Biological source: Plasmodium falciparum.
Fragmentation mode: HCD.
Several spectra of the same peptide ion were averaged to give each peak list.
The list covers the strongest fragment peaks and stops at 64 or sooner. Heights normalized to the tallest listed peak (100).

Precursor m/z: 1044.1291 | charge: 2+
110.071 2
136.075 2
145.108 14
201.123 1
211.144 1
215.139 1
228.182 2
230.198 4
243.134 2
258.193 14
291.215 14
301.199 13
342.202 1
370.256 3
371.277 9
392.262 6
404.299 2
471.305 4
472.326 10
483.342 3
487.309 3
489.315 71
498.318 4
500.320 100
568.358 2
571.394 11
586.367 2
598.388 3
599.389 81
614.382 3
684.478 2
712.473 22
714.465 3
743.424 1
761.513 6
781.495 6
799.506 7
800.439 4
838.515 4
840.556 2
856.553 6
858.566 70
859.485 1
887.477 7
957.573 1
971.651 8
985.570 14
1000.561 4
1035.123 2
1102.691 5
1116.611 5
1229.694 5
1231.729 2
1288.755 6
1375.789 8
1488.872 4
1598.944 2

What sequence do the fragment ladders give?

Precursor: m/z 1044.1291; charge: 2+; neutral mass: 2086.244 Da.

y ladder, read from the C-terminal end, beginning with water plus a proton (19.018):
y1 291.215: +272.197 = K(+144.10)
y2 392.262: +101.047 = T
y3 489.315: +97.053 = P
y4 761.513: +272.198 = K(+144.10)
y5 858.566: +97.053 = P
y6 971.651: +113.085 = L/I
y7 1102.691: +131.040 = M
y8 1231.729: +129.038 = E
y9 1288.755: +57.026 = G
y10 1375.789: +87.034 = S
y11 1488.872: +113.083 = L/I
Spacing between the final y ion and MH+: 598.38 = a gap (residues unknown)

From a start of one proton (1.007), the b ions read from the N-terminal end:
b1 258.193: +257.186 = L/I with the terminal +144.10
b2 371.277: +113.084 = L/I
b3 500.320: +129.043 = E
b4 599.389: +99.069 = V
b5 712.473: +113.084 = L/I
b6 799.506: +87.033 = S
b ion 985.570: +186.064 = a gap that could be W, or A + D, or E + G
b ion 1116.611: +131.041 = M
b ion 1229.694: +113.083 = L/I
b ion 1598.944: +369.250 = a gap that could be K(+144.10) + P
Subtracting water and the last b ion from MH+: 470.30 = a gap (residues unknown)

matched_peptide = [iTRAQ4plex]-LLEVLSGEMLPK[iTRAQ4plex]PTK[iTRAQ4plex]; calculated_mass = 2086.244 Da. Caveat: nothing in these steps tells L from I.

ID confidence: 0.99
Fragment annotation: 145.108 tag ion; 201.123 internal LS; 211.144 internal LP; 215.139 internal LE-CO; 230.198 a1; 243.134 internal LE; 258.193 b1; 291.215 y1; 342.202 internal LEV; 370.256 internal PK[iTRAQ4plex]; 371.277 b2; 392.262 y2; 471.305 y3-H2O; 472.326 a3; 483.342 internal LPK[iTRAQ4plex]; 489.315 y3; 500.320 b3; 568.358 internal PK[iTRAQ4plex]PT; 571.394 a4; 599.389 b4; 614.382 internal MLPK[iTRAQ4plex]; 684.478 a5; 712.473 b5; 761.513 y4; 781.495 b6-H2O; 799.506 b6; 838.515 b7-H2O; 840.556 y5-H2O; 858.566 y5; 957.573 a8; 971.651 y6; 985.570 b8; 1035.123 precursor-H2O++; 1102.691 y7; 1116.611 b9; 1229.694 b10; 1231.729 y8; 1288.755 y9; 1375.789 y10; 1488.872 y11; 1598.944 b12